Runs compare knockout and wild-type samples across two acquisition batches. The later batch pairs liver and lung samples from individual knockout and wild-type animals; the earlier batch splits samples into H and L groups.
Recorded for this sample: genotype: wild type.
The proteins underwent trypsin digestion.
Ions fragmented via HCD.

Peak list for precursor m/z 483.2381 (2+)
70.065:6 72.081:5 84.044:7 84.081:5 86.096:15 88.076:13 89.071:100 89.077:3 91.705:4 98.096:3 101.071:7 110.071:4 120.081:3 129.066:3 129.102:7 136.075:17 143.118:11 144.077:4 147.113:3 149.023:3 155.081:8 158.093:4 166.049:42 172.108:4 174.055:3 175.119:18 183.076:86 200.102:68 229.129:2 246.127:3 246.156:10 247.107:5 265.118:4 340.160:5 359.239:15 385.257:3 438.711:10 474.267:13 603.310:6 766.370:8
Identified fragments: imm E-H2O (84.044) | imm L/I (86.096) | imm Q (101.071) | imm Y (136.075) | y1-NH3 (158.093) | a2 (172.108) | y1 (175.119) | b2-NH3 (183.076) | b2 (200.102) | y2-NH3 (229.129) | y2 (246.156) | y3 (359.239) | y7-H2O 2+ (438.711) | y4 (474.267) | y5 (603.310) | y6 (766.370)
Peptide call: AQYEDIAR (confidence 0.90)
Elemental formula: C41H64N12O15; Mass error: +0.2 ppm; Explained intensity: 54%; Bonds covered: 6 of 7; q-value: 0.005; Measured neutral mass: 964.462 Da